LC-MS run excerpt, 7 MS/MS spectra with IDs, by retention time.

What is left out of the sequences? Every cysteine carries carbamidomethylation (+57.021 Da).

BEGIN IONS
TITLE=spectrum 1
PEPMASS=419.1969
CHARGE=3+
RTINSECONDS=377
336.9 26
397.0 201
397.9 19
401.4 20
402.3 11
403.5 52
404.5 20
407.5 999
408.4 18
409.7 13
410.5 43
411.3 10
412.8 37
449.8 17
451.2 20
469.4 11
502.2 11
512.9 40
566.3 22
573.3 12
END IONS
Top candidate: KACAASTDFER
How sure: 0.90
Elemental formula: C51H82N16O19S; Explained intensity: 1%; Backbone bonds with an ion: 1 of 10; Precursor neutral mass: 1254.569 Da; Residues the ladder does not order: K1-T7, D8-R11
Annotation: y4 at 566.3

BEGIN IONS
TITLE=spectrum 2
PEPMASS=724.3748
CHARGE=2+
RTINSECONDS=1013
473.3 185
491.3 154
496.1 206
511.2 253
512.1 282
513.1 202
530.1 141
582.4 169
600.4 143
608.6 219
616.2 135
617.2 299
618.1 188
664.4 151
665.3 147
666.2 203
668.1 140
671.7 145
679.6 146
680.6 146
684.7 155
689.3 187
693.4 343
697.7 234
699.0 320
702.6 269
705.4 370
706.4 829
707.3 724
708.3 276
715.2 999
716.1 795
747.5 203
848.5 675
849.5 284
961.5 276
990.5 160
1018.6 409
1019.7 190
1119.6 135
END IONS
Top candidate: LTNTGITNEELSR
How sure: 0.99
Elemental formula: C59H102N18O24; Explained intensity: 32%; Backbone bonds with an ion: 6 of 12; Organism: Leishmania infantum; Precursor neutral mass: 1446.735 Da; Residues the ladder does not order: T2-N3, N8-R13
Annotation: b6-H2O at 582.4, b6 at 600.4, y12^2 at 668.1, precursor-H2O^2 at 715.2, y6 at 747.5, y7 at 848.5, y7 isotope at 849.5, y8 at 961.5, y9 at 1018.6, y9 isotope at 1019.7, y10 at 1119.6

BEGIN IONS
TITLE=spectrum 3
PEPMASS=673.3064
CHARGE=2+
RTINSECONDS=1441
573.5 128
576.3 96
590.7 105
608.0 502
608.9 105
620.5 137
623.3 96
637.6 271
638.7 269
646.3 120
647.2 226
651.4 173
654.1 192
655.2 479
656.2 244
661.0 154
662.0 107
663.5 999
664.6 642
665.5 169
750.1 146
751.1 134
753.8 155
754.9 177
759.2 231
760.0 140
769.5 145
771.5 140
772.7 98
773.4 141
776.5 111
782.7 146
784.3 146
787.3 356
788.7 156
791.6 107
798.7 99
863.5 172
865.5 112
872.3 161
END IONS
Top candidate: DYGFSLSDASQR
How sure: 0.90
Elemental formula: C57H84N16O22; Explained intensity: 17%; Backbone bonds with an ion: 4 of 11; Organism: Leishmania infantum; Precursor neutral mass: 1344.598 Da; Residues the ladder does not order: D1-F4, D8-R12
Annotation: y5 at 576.3, y6 at 663.5, y7 at 776.5, y8 at 863.5

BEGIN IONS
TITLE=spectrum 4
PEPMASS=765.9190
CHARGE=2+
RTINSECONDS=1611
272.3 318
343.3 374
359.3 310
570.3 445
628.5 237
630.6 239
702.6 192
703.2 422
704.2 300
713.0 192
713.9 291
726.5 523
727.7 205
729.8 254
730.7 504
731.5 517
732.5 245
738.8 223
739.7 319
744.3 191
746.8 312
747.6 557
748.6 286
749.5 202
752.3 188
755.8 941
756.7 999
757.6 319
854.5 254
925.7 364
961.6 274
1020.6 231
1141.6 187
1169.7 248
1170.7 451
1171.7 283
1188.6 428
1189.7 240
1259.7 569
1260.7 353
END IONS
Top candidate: YILDTAQGVNLAPR
How sure: 0.99
Elemental formula: C68H111N19O21; Explained intensity: 43%; Backbone bonds with an ion: 7 of 13; Organism: Leishmania infantum; Precursor neutral mass: 1529.823 Da; Residues the ladder does not order: Y1-L3, D4-T5, G8-V9, N10-L11, P13-R14
Annotation: y2 at 272.3, y3 at 343.3, y5 at 570.3, y7 at 726.5, y7 isotope at 727.7, precursor-H2O^2 at 756.7, y8 at 854.5, y9 at 925.7, b9 at 961.6, y11 at 1141.6, b11-H2O at 1170.7, b11 at 1188.6, b11 isotope at 1189.7, b12 at 1259.7, b12 isotope at 1260.7

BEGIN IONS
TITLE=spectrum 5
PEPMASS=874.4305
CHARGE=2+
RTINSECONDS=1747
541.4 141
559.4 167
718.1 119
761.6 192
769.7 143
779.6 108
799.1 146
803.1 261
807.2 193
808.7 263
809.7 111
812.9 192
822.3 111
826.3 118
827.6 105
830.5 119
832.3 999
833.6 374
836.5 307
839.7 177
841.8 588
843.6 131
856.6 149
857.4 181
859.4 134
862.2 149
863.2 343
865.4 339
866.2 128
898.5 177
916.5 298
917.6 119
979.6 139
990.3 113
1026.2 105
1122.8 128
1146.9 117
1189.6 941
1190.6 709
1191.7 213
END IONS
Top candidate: LLCTAPLFPESPCSR
How sure: 0.90
Elemental formula: C76H122N20O23S2; Explained intensity: 46%; Backbone bonds with an ion: 4 of 14; Organism: Leishmania infantum; Precursor neutral mass: 1746.846 Da; Residues the ladder does not order: C3-A5, P6-L7, P9-R15
Annotation: b5-H2O at 541.4, b5 at 559.4, y13^2 at 761.6, b7 at 769.7, y7 at 832.3, precursor-H2O^2 at 865.4, b8-H2O at 898.5, b8 at 916.5, b8 isotope at 917.6, y8 at 979.6, y10 at 1189.6, y10 isotope at 1190.6

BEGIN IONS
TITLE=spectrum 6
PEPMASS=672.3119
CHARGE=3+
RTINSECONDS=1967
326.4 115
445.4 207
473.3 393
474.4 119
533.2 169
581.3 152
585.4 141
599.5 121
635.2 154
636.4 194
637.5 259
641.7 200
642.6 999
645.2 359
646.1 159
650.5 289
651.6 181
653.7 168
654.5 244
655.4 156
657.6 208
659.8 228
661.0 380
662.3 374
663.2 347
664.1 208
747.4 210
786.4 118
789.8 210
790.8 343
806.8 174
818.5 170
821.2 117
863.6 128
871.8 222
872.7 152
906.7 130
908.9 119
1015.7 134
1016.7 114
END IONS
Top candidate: DFKPFDGVSGFADVENDR
How sure: 0.90
Elemental formula: C89H127N23O31; Explained intensity: 16%; Backbone bonds with an ion: 7 of 17; Precursor neutral mass: 2013.914 Da; Residues the ladder does not order: D1-F2, K3-V8, S9-F11, D13-V14, D17-R18
Annotation: y4 at 533.2, y16^3 at 585.4, b11^2 at 599.5, b12^2 or b5 at 635.2, y6 at 747.4, b15^2 at 806.8, y7 at 818.5, b16^2 at 863.6, b8 at 906.7

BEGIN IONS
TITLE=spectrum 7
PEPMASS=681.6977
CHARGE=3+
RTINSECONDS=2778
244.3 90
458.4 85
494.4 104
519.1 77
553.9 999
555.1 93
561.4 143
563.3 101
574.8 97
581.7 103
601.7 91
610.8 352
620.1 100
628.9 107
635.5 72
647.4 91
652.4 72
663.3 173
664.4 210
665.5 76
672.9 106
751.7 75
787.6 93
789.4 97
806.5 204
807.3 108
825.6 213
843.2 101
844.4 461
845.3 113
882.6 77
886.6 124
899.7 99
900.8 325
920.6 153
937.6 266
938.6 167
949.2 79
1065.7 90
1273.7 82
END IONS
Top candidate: SASLNGFFLPQFYDVIPK
How sure: 0.90
Elemental formula: C99H143N21O26; Explained intensity: 49%; Backbone bonds with an ion: 8 of 17; Precursor neutral mass: 2042.071 Da; Residues the ladder does not order: S1-S3, N5-F8, P10-Q11, F12-V15
Annotation: y2 at 244.3, y9^2 at 553.9, b11^2 at 581.7, y10^2 at 610.8, y14^2 at 843.2, b15^2 at 844.4, y15^2 at 899.7, b16^2 at 900.8, b9 at 937.6, b9 isotope at 938.6, b17^2 at 949.2

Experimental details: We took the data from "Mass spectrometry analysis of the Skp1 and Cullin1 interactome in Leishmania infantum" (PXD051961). Sample from Leishmania infantum. Conditions of this sample: material: promastigote cells; genotype: 3xmyc-mCherry::CUL1 tagged; treatment: anti-myc pull-down, bait CUL1; extract: anti-myc immunoprecipitate, on-bead tryptic digest. The enzyme used for digestion was trypsin. How were the spectra acquired? On LTQ Orbitrap Velos, using CID. Fragments were measured at unit resolution, so match them within 0.5 m/z.